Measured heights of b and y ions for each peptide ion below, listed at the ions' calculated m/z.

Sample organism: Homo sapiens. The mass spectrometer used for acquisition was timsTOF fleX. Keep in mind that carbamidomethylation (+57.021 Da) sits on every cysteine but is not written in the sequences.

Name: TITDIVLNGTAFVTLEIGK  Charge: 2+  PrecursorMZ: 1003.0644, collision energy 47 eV
870.493|48 "b8"
906.529|80 "y8"
927.515|100 "b9"
977.567|89 "y9"
1028.562|26 "b10"
1078.614|11 "y10"
1099.599|56 "b11"
1135.636|52 "y11"
1249.679|36 "y12"

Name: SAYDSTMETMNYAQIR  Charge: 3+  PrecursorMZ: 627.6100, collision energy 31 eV
764.405|61 "y6"
861.877|62 "y14^2"
885.329|49 "b8"
895.445|41 "y7"
897.395|36 "y15^2"
986.377|11 "b9"
996.493|100 "y8"
1117.418|29 "b10"
1125.536|49 "y9"

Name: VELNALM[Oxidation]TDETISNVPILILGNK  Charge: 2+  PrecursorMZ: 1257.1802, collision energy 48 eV
867.566|23 "y8"
888.450|100 "b8"
966.635|57 "y9"
1003.477|77 "b9"
1080.678|61 "y10"

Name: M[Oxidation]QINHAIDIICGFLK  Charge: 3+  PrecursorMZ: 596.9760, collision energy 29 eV
821.908|100 "b14^2"
824.408|37 "b7"
939.435|69 "b8"
965.512|75 "y8"
1052.519|52 "b9"
1078.597|34 "y9"